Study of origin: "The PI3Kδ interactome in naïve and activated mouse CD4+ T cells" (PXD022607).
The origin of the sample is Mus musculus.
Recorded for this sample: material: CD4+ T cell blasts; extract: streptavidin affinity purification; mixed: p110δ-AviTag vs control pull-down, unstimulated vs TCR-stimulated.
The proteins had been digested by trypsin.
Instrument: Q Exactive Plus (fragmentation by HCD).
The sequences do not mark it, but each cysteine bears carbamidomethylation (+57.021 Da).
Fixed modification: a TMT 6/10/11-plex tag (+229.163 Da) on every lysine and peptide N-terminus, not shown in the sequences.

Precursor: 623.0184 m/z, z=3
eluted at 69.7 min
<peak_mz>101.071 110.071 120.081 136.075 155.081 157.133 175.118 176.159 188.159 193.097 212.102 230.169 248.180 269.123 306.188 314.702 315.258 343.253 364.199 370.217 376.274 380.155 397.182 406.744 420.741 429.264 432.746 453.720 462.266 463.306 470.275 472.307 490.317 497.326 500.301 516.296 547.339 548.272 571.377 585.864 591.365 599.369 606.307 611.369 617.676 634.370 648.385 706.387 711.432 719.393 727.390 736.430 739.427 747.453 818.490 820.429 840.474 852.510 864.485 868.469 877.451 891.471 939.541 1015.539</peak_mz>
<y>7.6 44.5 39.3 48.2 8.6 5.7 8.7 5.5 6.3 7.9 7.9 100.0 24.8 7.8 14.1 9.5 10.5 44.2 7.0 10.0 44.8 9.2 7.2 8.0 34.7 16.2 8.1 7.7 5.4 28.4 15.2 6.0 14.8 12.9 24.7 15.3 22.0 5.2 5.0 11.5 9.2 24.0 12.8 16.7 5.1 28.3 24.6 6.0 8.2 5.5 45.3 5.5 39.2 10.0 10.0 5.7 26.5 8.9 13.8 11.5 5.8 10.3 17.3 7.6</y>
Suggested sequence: LPGNQIFGYGQSK
Reliability: near certain, 99%
Other contenders: n/a
Mass error: -3.8 ppm | Backbone bonds with an ion: 10 of 12 | Protein match: RNA binding motif protein 6 (Rbm6, S4R1W5) | Protein's organism: Mus musculus | Residues the ladder does not order: P2-G3, G8-Y9
What each peak is: 101.071 is immonium Q, 120.081 is immonium F, 136.075 is immonium Y, 230.169 is cleaved tag, 269.123 is int(PGN), 315.258 is a1+, 343.253 is b1+, 376.274 is y1+, 397.182 is int(PGNQ), 463.306 is y2+, 497.326 is b3+, 591.365 is y3+, 611.369 is b4+, 648.385 is y4+, 711.432 is a5+, 739.427 is b5+, 852.510 is b6+, 868.469 is y6+, 1015.539 is y7+